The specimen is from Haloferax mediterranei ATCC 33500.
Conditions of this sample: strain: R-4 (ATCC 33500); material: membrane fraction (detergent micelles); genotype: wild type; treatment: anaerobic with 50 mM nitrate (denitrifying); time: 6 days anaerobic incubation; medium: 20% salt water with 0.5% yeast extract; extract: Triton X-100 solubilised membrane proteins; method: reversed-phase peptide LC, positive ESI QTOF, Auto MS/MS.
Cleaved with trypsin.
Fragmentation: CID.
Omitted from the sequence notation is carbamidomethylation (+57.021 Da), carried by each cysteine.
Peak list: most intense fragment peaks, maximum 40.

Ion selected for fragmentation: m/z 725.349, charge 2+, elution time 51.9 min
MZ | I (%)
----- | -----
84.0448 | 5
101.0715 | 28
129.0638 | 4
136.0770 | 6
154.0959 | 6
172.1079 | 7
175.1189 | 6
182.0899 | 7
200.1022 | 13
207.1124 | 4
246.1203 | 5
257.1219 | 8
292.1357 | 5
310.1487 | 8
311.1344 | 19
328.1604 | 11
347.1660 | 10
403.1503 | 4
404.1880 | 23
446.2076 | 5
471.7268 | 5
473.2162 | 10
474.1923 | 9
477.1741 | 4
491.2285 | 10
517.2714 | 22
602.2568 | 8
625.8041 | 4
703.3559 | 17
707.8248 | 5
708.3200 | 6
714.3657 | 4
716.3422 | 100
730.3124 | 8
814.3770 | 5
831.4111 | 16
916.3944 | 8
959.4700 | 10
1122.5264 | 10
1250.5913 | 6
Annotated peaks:
175.1189  y1
347.1660  y3
404.1880  y4
517.2714  y5
703.3559  y6
831.4111  y7
959.4700  y8
1122.5264  y9
1250.5913  y10
625.8041  y10²⁺
200.1022  b2
328.1604  b3
491.2285  b4
814.3770  y7-NH3
471.7268  y8-NH3²⁺
182.0899  b2-H2O
310.1487  b3-H2O
311.1344  b3-NH3
473.2162  b4-H2O
474.1923  b4-NH3
602.2568  b5-NH3
730.3124  b6-NH3
916.3944  b7-NH3
101.0715  a1
172.1079  a2
716.3422  parent-H2O²⁺
257.1219  int QQ
84.0448  Q-NH3 immonium
136.0770  Y immonium
Plausible peptides:
1) QAQYQQWLGGDR, probability 0.99
Modified residues: none | Elemental formula: C63H92N20O20 | Monoisotopic mass: 1448.6797 Da | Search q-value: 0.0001 | From protein: Extracellular solute-binding protein (rbsB-2, I3R826) | Protein positions: 109-120 | Species: Haloferax mediterranei | Precursor neutral mass: 1448.683 Da